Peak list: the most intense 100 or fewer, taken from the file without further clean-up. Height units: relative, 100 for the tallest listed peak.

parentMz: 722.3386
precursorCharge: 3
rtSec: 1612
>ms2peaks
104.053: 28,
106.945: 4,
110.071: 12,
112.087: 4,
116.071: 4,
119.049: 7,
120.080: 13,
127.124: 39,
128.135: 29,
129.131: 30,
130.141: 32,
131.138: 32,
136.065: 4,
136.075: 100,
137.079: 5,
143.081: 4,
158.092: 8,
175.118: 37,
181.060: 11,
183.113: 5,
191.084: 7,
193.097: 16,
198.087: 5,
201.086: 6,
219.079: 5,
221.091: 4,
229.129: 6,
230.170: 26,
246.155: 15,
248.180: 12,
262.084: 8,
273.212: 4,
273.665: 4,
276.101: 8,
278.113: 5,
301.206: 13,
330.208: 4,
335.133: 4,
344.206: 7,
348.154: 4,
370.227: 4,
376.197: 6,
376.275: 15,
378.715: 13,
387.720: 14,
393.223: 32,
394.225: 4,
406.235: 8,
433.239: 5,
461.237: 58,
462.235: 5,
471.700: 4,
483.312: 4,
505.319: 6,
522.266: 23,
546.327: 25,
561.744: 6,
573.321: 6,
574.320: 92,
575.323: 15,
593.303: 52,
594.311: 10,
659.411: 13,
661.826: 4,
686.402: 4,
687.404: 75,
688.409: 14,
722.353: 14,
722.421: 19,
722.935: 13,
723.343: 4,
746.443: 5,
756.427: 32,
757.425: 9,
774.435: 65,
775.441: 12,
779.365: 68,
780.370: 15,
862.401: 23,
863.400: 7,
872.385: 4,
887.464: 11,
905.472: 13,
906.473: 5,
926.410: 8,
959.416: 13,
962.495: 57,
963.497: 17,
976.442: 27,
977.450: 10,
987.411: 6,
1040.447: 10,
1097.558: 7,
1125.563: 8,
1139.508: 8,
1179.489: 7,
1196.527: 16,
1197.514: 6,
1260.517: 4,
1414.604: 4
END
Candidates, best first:
1. (+229.16)-AC(+57.02)LISMGYNM(+15.99)GEAEFAR, probability 99%
Modifications: a TMT 6/10/11-plex tag on the N-terminus, carbamidomethylation on C2 and oxidation on M10 | Elemental formula: C89[13C]4H146N23[15N]O29S3 | Share of listed intensity explained: 83% | Backbone bonds with an ion: 14 of 16 | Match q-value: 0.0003 | Measured neutral mass: 2163.994 Da
Ion assignments: imm Y = 136.08 | b(3) = 574.32 | b(4) = 687.40 | y(7) = 779.37 | b(5) = 774.44 | b(2) = 461.24 | b(7) = 962.50 | y(5) = 593.30 | reporter = 127.12 | y(1) = 175.12 | reporter = 130.14 | y(3) = 393.22 | reporter = 131.14 | b(5)-H2O = 756.43 | reporter = 129.13 | reporter = 128.14 | imm M = 104.05 | y(9)-CH4SO = 976.44 | whole tag = 230.17 | a(3) = 546.33 | y(4) = 522.27 | y(8)-CH4SO = 862.40 | b(7) isotope = 963.50 | y(11)-CH4SO = 1196.53 | internal GY-CO = 193.10 | y(2) = 246.16 | y(7) isotope = 780.37 | b(3) isotope = 575.32 | b(4) isotope = 688.41 | imm F = 120.08 | b(6) = 905.47 | b(1) = 301.21 | a(4) = 659.41 | b(5) isotope = 775.44 | b(6)-H2O = 887.46 | y(9) = 1040.45 | y(5) isotope = 594.31 | y(9)-CH4SO isotope = 977.45 | b(5)-H2O isotope = 757.43 | internal NM(+15.99) = 262.08 | internal SMG = 276.10 | y(10)-CH4SO = 1139.51 | b(8) = 1125.56 | y(1)-NH3 = 158.09 | internal SM-CO = 191.08 | a(8) = 1097.56 | y(8)-CH4SO isotope = 863.40 | y(2)-NH3 = 229.13 | y(3)-NH3 = 376.20 | internal EA = 201.09 | internal SM = 219.08 | a(2) = 433.24 | internal YN = 278.11 | b(6) isotope = 906.47 | a(5) = 746.44 | imm Y isotope = 137.08 | y(13)-CH4SO = 1414.60 | internal GYN = 335.13 | internal GY = 221.09 | a(1) = 273.21 | internal AEF = 348.15 | imm R-NH3 = 112.09 | y(11) = 1260.52 | y(3) isotope = 394.23

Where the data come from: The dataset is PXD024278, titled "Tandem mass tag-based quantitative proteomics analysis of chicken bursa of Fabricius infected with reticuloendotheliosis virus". The biological material was derived from Gallus gallus. Sample conditions: strain: specific-pathogen-free chicken; material: bursa of Fabricius; fraction: 5. The peptides come from proteins digested with trypsin. For these measurements the instrument was Q Exactive Plus and fragmentation was done by HCD.